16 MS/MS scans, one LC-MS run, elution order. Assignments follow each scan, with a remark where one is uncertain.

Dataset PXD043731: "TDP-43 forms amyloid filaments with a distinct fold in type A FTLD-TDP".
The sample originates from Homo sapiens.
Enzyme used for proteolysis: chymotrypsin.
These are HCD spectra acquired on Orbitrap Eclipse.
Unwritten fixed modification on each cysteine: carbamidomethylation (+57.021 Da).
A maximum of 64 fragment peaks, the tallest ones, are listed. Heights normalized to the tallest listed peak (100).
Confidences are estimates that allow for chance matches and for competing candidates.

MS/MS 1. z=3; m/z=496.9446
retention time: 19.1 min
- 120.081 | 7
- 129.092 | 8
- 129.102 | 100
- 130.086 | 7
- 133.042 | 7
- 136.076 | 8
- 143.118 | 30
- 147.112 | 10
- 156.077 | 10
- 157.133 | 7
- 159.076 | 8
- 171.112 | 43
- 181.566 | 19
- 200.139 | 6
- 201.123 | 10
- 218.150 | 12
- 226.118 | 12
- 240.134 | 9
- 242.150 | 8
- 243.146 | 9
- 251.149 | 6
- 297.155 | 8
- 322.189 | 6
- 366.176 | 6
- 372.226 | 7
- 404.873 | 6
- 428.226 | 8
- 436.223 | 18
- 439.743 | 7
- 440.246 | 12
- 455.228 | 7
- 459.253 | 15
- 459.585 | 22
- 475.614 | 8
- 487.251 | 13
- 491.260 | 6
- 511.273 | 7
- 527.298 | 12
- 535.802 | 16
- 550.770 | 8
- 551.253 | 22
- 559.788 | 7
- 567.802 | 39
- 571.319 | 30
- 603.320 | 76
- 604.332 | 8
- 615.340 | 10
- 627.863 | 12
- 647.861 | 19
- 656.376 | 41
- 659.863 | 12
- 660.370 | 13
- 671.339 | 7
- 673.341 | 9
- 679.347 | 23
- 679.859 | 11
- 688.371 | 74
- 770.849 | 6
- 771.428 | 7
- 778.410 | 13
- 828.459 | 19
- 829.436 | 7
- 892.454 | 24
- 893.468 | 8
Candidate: LGLANKNVKDAM[+15.9949]AK - very high
Precursor mass error: -0.7 ppm | Share of listed intensity explained: 74%
Peak identities: y1-H2O (129.102), y1-NH3 (130.086), a2 (143.118), y1 (147.112), b2 (171.112), y2-H2O (200.139), y2-NH3 (201.123), y2 (218.150), int(GLA) (242.150), int(NK) (243.146), y4-CH4SO (372.226), int(ANKN) (428.226), y4 (436.223), y12^3 (440.246), y13^3 (459.253), y13^3 M+1 (459.585), precursor-CH4SO^3 (475.614), y5-CH4SO (487.251), y10-CH4SO^2 (535.802), y5 (551.253), y10^2 (567.802), y11-CH4SO^2 (571.319), y11^2 (603.320), y12-CH4SO^2 (627.863), y13-CH4SO^2 (656.376), y12^2 (659.863), y12^2 M+1 (660.370), y6 (679.347), y13-NH3^2 (679.859), y13^2 (688.371), y7 (778.410), y8-CH4SO (828.459), y8 (892.454)

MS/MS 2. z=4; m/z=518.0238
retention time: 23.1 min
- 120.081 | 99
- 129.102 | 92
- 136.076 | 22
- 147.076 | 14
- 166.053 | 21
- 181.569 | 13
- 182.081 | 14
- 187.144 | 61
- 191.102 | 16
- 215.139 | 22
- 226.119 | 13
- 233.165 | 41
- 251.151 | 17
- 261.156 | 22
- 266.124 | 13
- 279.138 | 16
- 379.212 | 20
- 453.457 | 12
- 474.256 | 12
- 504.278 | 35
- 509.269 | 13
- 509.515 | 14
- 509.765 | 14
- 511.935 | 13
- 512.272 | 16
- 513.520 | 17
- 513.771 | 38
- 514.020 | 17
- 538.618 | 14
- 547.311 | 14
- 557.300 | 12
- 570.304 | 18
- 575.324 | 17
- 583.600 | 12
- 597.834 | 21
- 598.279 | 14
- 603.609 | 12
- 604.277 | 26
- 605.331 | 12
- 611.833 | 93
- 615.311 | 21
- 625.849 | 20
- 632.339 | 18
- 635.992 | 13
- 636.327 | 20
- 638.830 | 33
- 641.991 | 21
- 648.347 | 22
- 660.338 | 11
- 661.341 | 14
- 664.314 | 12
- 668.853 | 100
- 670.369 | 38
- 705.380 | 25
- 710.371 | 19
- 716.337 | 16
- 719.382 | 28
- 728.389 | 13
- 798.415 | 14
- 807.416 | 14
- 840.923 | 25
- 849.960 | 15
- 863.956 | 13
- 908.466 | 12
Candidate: SSIRPPRLEGENTQDKNK - high
Precursor mass error: -0.0 ppm | Share of listed intensity explained: 37%
Peak identities: y1-H2O (129.102), a2 (147.076), y2 (261.156), y4 (504.278), precursor-H2O^4 (513.520), precursor-NH3^4 (513.771), precursor-NH3^4 M+1 (514.020), b10^2 (547.311), b11^2 (611.833), y5-NH3 (615.311), y5 (632.339), b12-NH3^2 (660.338), b12^2 (668.853), b13-H2O^2 (710.371), b13^2 (719.382), b15^2 (840.923)

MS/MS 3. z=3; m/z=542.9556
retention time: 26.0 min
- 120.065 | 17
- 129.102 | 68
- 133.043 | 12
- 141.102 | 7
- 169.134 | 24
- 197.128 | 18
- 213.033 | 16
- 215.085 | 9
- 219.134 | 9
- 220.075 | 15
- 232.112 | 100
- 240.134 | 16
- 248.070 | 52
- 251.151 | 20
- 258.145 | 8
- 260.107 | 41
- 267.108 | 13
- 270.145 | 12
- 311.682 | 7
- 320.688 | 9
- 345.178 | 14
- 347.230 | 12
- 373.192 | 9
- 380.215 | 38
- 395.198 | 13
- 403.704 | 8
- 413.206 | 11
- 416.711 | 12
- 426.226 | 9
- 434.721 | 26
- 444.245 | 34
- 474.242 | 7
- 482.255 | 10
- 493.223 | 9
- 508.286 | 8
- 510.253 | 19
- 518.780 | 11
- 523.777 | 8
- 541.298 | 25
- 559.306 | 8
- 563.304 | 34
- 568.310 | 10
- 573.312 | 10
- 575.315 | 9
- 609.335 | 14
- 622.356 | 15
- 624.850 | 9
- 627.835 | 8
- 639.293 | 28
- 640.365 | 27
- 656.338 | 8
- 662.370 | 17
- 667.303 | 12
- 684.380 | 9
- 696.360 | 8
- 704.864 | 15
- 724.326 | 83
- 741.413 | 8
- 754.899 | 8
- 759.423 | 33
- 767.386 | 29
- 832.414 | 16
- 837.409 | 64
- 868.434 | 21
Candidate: CVLHEKTPVSEKVT - very high
Precursor mass error: +0.2 ppm | Share of listed intensity explained: 59%
Peak identities: y1 (120.065), a1 (133.043), int(PV-CO) (169.134), int(PV) (197.128), y2 (219.134), a2 (232.112), int(EK-H2O) (240.134), int(LH) (251.151), int(EK) (258.145), b2 (260.107), int(HE) (267.108), int(SEK) (345.178), y3 (347.230), b3 (373.192), y7^2 (380.215), int(PVSE) (413.206), b7^2 (434.721), int(VSEK) (444.245), b8-H2O^2 (474.242), a4 (482.255), int(LHEK) (508.286), b4 (510.253), b9-H2O^2 (523.777), int(PVSEK) (541.298), y10^2 (559.306), y5 (563.304), y11^2 (627.835), b5 (639.293), int(PVSEKV) (640.365), y6 (662.370), y12^2 (684.380), b12-NH3^2 (696.360), b12^2 (704.864), y7-H2O (741.413), y7 (759.423), b6 (767.386), b7 (868.434)

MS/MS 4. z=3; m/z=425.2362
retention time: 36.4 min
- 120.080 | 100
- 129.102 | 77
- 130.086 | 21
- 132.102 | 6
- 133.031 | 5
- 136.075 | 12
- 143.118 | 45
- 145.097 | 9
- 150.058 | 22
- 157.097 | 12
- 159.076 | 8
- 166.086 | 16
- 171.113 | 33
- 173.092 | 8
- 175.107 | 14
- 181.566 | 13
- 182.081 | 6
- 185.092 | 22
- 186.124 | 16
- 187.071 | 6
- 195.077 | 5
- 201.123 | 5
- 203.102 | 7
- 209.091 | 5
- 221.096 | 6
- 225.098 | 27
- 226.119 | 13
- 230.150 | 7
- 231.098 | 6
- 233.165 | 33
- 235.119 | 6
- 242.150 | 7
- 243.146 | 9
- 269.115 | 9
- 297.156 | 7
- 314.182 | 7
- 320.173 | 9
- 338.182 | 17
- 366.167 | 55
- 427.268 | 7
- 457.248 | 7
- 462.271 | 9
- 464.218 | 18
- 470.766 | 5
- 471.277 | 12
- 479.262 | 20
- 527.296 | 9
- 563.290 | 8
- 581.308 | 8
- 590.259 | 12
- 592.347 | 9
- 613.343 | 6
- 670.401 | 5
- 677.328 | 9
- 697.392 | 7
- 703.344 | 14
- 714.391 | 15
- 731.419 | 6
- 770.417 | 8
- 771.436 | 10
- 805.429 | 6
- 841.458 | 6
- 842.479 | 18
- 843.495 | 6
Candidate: LGLANKNVKDAM - very high
Precursor mass error: +0.6 ppm | Share of listed intensity explained: 16%
Peak identities: a2 (143.118), y1 (150.058), b2 (171.113), y2 (221.096), y4 (464.218), y5 (563.290), y6 (677.328), y7 (805.429)

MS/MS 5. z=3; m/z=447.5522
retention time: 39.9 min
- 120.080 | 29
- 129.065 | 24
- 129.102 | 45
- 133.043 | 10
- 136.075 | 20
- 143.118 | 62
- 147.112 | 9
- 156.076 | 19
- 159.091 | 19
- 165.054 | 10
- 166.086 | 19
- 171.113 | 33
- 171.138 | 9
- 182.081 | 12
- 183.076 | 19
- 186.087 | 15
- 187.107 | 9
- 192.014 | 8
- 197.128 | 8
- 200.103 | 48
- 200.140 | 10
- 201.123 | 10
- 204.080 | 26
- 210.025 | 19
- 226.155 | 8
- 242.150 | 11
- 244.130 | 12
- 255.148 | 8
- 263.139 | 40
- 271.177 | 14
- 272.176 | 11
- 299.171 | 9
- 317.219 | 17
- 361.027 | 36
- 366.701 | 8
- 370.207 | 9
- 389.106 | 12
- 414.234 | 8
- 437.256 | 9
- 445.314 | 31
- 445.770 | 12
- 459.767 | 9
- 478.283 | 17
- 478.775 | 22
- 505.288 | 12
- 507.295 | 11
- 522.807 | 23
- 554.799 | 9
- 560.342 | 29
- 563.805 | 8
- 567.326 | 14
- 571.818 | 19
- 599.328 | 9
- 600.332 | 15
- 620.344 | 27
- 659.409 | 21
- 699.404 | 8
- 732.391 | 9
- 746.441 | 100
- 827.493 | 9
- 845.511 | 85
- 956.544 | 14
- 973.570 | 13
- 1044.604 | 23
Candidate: no reliable match

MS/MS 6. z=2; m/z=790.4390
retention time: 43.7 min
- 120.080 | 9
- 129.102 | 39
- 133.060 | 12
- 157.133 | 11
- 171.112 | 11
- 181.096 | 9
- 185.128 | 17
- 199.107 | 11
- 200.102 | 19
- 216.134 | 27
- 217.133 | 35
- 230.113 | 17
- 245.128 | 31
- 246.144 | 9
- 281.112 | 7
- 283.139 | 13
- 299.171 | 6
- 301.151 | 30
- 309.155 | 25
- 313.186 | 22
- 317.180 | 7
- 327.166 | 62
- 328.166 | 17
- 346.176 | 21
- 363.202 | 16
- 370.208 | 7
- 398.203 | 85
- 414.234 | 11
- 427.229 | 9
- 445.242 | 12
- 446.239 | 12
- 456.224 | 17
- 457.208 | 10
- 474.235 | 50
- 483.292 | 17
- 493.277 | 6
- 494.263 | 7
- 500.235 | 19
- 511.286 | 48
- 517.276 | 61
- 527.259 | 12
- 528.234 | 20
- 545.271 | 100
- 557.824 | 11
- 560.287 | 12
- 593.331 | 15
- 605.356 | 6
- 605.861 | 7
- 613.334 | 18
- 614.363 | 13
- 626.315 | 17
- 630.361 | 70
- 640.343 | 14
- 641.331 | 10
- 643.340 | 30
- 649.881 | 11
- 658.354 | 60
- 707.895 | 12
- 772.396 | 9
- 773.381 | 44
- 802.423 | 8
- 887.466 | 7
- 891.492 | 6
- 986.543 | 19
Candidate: LASKCKGAAVKLADF isolated at M+1 - high
Share of listed intensity explained: 11%
Peak identities: imm F (120.080), a2 (157.133), b2 (185.128), y2 (281.112), b11^2 (557.824), b5 (560.287), y5 (593.331), b12-H2O^2 (605.356), b12-H2O^2 M+1 (605.861), b12^2 (614.363), b13^2 (649.881), b9 (887.466), y9 (891.492), b10 (986.543)

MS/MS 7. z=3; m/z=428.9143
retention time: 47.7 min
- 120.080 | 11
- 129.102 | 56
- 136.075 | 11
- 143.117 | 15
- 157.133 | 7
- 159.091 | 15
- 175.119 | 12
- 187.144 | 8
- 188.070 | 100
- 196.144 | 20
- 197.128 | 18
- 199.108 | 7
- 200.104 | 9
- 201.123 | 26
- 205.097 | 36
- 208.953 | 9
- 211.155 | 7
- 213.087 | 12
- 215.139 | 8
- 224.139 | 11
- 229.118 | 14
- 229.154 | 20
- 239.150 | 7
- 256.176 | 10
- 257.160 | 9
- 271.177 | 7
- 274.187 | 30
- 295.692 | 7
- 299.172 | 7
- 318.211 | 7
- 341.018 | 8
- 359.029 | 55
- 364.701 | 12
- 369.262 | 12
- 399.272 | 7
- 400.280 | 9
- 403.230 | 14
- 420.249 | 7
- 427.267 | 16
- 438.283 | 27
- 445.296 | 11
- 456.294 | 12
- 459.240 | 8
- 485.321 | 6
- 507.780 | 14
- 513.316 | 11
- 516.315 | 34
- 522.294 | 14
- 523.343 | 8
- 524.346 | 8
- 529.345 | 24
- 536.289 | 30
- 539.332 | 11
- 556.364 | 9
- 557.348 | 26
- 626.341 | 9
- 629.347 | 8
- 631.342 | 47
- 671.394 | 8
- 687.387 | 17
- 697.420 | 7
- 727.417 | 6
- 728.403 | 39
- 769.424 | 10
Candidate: RVLSTPDLEVR - very high
Precursor mass error: +1.0 ppm | Share of listed intensity explained: 24%
Peak identities: b2-NH3^2 (120.080), y1 (175.119), b2-NH3 (239.150), b2 (256.176), y2-NH3 (257.160), y2 (274.187), y6^2 (364.701), b3 (369.262), y3 (403.230), b4-H2O (438.283), b4 (456.294), y4 (516.315), b5-H2O (539.332), y5 (631.342), b7 (769.424)

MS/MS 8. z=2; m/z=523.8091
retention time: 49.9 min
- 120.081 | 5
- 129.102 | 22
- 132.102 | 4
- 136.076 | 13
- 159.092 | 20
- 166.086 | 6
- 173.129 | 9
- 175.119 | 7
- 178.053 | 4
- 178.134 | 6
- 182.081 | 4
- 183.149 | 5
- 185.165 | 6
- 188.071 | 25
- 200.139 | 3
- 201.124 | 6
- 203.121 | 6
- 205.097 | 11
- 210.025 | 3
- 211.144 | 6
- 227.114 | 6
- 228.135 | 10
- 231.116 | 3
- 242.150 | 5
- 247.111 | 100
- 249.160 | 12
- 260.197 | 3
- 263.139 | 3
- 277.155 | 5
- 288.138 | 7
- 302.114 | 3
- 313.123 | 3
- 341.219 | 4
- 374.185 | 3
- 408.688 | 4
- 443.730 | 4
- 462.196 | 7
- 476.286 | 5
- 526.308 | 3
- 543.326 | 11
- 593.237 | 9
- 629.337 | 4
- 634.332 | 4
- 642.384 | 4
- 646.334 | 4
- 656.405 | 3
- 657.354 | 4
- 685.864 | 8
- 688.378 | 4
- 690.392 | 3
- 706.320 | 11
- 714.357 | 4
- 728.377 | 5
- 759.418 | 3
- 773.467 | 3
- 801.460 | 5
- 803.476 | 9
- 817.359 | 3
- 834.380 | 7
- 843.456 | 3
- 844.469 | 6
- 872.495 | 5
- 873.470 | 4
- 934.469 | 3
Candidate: SRFLPSLAR - high
Precursor mass error: +0.4 ppm | Share of listed intensity explained: 13%
Peak identities: imm F (120.081), y1 (175.119), b2-NH3 (227.114), b3-NH3 (374.185), y5 (543.326), y6 (656.405), b6 (688.378), a7 (773.467), b7 (801.460), y7 (803.476), b8 (872.495)

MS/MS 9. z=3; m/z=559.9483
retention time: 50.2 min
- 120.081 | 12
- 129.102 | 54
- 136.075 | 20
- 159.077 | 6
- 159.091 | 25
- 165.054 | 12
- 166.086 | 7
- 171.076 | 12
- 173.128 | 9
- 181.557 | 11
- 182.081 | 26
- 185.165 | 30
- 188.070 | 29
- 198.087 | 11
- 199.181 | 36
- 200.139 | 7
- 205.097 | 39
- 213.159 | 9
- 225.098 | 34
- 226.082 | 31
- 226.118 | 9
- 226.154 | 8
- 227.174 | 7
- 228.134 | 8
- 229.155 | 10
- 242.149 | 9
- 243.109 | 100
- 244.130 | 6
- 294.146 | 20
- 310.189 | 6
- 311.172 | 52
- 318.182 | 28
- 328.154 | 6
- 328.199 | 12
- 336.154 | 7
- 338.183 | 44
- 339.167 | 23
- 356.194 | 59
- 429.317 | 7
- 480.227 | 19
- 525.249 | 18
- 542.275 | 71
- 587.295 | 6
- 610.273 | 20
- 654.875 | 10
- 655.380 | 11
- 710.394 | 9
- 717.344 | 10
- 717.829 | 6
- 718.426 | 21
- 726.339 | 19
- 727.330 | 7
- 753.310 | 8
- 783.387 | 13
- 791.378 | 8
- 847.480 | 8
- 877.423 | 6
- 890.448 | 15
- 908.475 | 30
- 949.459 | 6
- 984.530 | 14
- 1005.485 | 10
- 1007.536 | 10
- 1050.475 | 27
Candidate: LIGTDKCVERINEM - high
Precursor mass error: +0.3 ppm | Share of listed intensity explained: 10%
Peak identities: a2 (199.181), b2 (227.174), y12-H2O^2 (717.344), y12-NH3^2 (717.829), y12^2 (726.339), y6 (791.378), y7 (890.448), y8 (1050.475)

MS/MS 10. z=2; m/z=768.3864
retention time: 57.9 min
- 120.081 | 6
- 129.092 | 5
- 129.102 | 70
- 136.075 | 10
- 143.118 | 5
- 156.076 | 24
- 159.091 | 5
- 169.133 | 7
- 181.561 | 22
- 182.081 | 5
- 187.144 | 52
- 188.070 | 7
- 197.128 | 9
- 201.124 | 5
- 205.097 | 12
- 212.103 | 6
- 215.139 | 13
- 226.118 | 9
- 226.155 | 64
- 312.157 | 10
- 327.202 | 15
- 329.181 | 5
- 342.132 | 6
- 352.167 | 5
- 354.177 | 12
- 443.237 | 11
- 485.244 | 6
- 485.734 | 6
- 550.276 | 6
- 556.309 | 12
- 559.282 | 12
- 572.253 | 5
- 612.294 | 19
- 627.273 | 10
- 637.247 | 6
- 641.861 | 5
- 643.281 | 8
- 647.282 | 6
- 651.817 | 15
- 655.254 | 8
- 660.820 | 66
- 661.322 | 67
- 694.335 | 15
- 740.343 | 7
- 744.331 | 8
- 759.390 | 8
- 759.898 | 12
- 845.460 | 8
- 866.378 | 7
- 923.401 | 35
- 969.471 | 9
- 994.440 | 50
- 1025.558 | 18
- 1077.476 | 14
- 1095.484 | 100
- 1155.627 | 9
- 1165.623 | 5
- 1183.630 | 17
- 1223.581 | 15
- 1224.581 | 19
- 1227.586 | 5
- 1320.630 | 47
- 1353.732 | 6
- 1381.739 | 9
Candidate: TLPKTAGGDRADFW isolated at M+1 - very high
Share of listed intensity explained: 60%
Peak identities: imm F (120.081), imm W (159.091), a2 (187.144), b2-H2O (197.128), y1 (205.097), b2 (215.139), int(PK) (226.155), int(PKT) (327.202), y2 (352.167), y11^2 (612.294), y12-H2O^2 (651.817), y12^2 (660.820), y12^2 M+1 (661.322), y5 (694.335), y7 (866.378), y8 (923.401), y9 (994.440), y10-H2O (1077.476), y10 (1095.484), y11 (1223.581), y11 M+1 (1224.581), y12 (1320.630)

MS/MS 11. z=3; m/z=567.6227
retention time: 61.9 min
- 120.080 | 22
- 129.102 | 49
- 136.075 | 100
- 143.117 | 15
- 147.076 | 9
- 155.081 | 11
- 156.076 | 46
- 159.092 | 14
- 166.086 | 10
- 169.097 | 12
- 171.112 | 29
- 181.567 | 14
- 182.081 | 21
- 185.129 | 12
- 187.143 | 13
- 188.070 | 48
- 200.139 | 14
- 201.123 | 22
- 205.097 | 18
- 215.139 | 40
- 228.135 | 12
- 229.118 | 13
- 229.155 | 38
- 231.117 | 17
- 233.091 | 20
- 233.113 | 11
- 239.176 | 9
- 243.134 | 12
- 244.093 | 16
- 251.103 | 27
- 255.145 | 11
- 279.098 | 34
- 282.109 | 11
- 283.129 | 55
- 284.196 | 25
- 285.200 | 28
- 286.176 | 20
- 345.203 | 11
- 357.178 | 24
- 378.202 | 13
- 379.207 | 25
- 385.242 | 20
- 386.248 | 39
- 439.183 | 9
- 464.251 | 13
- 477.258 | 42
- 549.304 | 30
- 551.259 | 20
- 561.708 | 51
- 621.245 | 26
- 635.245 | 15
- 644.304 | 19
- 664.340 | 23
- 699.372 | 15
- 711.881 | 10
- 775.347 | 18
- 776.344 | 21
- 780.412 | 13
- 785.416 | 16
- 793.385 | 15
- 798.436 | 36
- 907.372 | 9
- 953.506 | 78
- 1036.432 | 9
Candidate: YDLENLPASKDSIVH - high
Precursor mass error: +2.7 ppm | Share of listed intensity explained: 27%
Peak identities: imm Y (136.075), y1 (156.076), y4^2 (228.135), a2 (251.103), y2 (255.145), b2 (279.098), int(LEN) (357.178), y9^2 (477.258), y13^2 (711.881), y7 (785.416), y9 (953.506)

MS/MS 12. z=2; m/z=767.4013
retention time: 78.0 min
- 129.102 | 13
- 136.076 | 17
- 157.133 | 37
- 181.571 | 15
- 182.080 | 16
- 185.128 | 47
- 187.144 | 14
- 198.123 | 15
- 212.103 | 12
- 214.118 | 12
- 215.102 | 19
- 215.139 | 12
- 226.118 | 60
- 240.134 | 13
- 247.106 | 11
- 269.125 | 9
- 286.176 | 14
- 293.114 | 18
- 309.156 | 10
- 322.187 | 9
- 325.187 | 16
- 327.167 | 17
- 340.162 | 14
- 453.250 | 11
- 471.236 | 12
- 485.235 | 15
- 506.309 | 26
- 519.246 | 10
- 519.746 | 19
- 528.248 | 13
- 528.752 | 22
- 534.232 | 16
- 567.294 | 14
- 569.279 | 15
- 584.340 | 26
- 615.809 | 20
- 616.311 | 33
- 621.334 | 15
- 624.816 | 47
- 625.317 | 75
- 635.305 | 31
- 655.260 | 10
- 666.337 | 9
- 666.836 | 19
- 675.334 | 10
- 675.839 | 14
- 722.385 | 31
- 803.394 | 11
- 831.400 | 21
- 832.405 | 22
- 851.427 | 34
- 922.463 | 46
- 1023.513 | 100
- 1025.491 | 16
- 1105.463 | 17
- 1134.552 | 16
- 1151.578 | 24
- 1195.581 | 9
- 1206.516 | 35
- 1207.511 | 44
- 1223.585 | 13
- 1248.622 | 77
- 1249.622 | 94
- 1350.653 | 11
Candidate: ALTPQTAETDAIRF - very high
Precursor mass error: +3.0 ppm | Share of listed intensity explained: 52%
Peak identities: a2 (157.133), b2 (185.128), int(LT-CO) (187.144), int(PQ-CO) (198.123), int(LT) (215.139), int(PQ) (226.118), b3 (286.176), int(TPQ-H2O) (309.156), y2 (322.187), int(TPQ) (327.167), y4 (506.309), y11-H2O^2 (615.809), y5 (621.334), y11^2 (624.816), y12^2 (675.334), y12^2 M+1 (675.839), y6 (722.385), y7 (851.427), y8 (922.463), y9 (1023.513), y10-NH3 (1134.552), y10 (1151.578), b12-NH3 (1195.581), y11 (1248.622), y11 M+1 (1249.622)

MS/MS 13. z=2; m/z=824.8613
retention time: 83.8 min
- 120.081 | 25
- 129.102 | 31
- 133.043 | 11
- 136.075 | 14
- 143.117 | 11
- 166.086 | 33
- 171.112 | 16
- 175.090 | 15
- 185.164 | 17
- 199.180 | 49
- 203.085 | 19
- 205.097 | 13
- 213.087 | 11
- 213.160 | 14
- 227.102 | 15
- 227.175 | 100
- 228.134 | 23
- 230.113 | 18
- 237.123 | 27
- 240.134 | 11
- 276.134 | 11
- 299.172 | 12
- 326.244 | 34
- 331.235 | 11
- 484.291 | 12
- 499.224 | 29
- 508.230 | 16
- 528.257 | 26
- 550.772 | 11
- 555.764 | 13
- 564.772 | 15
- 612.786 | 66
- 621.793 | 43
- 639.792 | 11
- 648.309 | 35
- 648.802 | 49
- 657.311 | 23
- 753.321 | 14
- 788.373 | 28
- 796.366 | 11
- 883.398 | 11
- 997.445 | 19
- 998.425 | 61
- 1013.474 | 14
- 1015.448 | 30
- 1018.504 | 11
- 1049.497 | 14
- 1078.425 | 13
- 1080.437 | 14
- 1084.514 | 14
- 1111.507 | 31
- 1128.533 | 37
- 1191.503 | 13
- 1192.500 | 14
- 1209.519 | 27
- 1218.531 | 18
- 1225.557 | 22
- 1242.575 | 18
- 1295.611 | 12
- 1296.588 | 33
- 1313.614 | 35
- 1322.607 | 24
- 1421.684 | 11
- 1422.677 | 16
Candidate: AMIDPSMDPYPHQF - moderate
Peak identities: imm F (120.081), imm Y (136.075), y1 (166.086), a2 (175.090), b2 (203.085), y2-H2O (276.134), b5 (528.257), y6 (788.373), b11 (1218.531)

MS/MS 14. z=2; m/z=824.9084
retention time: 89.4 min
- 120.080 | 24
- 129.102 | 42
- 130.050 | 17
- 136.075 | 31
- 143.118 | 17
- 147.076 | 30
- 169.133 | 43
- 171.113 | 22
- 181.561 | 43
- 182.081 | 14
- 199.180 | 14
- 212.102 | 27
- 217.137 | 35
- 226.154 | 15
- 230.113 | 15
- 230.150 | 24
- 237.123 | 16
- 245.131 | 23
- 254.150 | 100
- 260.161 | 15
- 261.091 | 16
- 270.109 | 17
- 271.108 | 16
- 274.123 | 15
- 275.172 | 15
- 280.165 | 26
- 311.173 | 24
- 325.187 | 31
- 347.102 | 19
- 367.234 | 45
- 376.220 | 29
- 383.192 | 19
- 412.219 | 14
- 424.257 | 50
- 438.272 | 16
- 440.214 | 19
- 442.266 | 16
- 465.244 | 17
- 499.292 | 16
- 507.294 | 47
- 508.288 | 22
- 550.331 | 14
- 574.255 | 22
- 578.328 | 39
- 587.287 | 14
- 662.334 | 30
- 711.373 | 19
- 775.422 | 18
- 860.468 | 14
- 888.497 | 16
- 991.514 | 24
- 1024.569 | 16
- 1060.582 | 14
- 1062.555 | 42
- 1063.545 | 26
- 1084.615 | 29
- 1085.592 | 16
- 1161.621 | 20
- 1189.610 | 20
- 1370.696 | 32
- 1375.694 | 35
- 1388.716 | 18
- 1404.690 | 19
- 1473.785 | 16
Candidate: LMENVAMEELITKQ - high
Precursor mass error: -11.5 ppm | Share of listed intensity explained: 18%
Peak identities: y1-NH3 (130.050), y1 (147.076), a2 (217.137), b2 (245.131), y2 (275.172), y3 (376.220), b5 (587.287), y7 (860.468), y8 (991.514), y9 (1062.555), y10 (1161.621), y12 (1404.690)

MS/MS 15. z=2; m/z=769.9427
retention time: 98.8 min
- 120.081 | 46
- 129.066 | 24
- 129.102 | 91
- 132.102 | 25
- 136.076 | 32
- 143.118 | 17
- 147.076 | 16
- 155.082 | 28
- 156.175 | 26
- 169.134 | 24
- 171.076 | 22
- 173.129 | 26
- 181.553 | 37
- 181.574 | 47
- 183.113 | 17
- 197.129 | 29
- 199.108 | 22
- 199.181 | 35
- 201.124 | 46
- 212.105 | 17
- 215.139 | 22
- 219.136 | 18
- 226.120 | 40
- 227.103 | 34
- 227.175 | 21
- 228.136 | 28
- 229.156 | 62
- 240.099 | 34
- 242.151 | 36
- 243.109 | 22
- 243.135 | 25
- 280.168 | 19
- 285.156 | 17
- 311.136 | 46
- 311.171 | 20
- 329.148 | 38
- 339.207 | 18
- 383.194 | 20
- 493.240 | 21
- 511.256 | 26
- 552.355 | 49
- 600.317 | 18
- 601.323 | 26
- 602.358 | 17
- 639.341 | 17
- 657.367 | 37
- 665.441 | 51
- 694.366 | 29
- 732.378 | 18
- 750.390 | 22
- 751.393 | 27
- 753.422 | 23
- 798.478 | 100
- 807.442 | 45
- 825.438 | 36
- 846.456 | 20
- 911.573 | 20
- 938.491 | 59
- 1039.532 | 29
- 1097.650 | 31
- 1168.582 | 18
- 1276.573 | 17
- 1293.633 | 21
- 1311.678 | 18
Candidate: EAQLSVIPVINKID - high
Precursor mass error: -0.5 ppm | Share of listed intensity explained: 14%
Peak identities: b3-H2O (311.136), b3 (329.148), b5-H2O (511.256), y5 (602.358), y7 (798.478), y8 (911.573), y10 (1097.650)

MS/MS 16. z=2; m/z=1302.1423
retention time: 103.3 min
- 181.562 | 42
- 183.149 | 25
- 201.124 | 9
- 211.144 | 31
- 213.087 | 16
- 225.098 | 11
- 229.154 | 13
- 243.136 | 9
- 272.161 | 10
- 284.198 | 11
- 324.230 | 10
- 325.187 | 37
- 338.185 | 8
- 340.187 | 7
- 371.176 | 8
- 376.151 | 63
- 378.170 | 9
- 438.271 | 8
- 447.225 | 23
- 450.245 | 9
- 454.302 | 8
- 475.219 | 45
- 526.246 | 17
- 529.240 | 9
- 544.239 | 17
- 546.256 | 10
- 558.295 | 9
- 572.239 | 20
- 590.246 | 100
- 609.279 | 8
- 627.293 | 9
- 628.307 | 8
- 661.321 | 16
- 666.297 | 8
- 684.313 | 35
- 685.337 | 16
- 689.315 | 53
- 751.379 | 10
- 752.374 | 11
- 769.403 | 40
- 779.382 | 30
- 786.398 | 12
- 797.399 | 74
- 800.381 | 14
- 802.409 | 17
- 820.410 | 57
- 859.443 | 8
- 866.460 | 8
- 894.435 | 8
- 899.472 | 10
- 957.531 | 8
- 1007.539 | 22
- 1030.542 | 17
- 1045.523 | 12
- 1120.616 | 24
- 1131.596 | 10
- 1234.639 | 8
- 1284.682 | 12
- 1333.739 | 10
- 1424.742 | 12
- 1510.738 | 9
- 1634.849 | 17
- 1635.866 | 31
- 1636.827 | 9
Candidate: HSLGMTGIPIINVNNNCATGSTALF isolated at M+1 - high
Share of listed intensity explained: 28%
Peak identities: b2 (225.098), int(TGI) (272.161), int(IPI) (324.230), b3 (338.185), int(PIIN) (438.271), b5 (526.246), b6-H2O (609.279), b6 (627.293), b7-H2O (666.297), b7 (684.313), a8 (769.403), b8-H2O (779.382), b8 (797.399), a9 (866.460), b9 (894.435), b10 (1007.539), b11 (1120.616), b12 (1234.639), b13 (1333.739)